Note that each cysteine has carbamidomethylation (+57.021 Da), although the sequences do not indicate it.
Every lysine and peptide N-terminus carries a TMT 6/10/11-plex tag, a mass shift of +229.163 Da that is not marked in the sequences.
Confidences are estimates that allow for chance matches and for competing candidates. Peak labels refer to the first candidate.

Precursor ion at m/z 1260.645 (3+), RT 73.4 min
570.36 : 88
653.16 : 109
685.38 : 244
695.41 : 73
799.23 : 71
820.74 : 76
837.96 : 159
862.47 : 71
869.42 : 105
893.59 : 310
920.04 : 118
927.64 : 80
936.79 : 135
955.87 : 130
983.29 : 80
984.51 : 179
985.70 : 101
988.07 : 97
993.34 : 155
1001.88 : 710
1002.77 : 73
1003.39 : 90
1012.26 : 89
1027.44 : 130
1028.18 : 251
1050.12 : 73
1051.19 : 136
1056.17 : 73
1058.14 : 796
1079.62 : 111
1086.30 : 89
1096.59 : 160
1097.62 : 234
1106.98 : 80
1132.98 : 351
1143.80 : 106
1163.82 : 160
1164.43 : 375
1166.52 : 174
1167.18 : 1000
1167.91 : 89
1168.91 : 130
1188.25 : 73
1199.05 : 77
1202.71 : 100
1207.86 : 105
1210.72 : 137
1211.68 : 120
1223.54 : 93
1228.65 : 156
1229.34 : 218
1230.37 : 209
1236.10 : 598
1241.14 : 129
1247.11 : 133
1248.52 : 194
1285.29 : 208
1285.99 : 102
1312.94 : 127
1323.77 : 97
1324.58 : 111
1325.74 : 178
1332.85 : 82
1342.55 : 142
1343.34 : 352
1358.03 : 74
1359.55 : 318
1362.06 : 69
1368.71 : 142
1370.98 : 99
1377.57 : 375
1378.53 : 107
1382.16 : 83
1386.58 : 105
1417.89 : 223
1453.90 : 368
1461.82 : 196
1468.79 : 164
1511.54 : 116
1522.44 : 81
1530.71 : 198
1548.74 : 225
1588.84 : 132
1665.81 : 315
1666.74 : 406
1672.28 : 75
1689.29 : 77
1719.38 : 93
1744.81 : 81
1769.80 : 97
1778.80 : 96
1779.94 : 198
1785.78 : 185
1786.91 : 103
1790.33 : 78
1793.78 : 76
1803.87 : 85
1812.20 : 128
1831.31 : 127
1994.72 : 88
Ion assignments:
- y8, 983.29
- y9, 1096.59
- y11, 1324.58
- y12, 1453.90
- y14, 1665.81
- y15, 1778.80
- y23 2+, 1377.57
- y26 2+, 1548.74
- y29 2+, 1719.38
- b3, 570.36
- b4, 685.38
- b7, 1027.44
- b13, 1785.78
- b13 2+, 893.59
- b15 2+, 1001.88
- b16 2+, 1058.14
- b17 2+, 1106.98
- b18 2+, 1164.43
- b19 2+, 1228.65
- b20 2+, 1285.29
- b21 2+, 1342.55
- b27 2+, 1689.29
- b29 2+, 1803.87
- y9-NH3, 1079.62
- b17-H2O 2+, 1097.62
- y14 iso1, 1666.74
- b13 iso1, 1786.91
Proposed peptides:
* ILNDVQDRFEVNISELPDEIDISSYIEQTR (99%)
Calculated monoisotopic mass: 3778.9104 Da
Protein match: Spliceosome RNA helicase DDX39B (DDX39B, Q13838)
Protein positions: 399-428
Protein's organism: Homo sapiens
Precursor neutral mass: 3778.913 Da
Stretches of unproven order: L2-N3, V5-D7, R8-I13, S14-E15, S23-E27, Q28-T29

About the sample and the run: Sample from Homo sapiens. Conditions of this sample: material: cell line lysate. Peptides were produced with trypsin as the protease. Setup: Orbitrap Fusion, CID. Expect fragment mass errors of up to 0.5 m/z.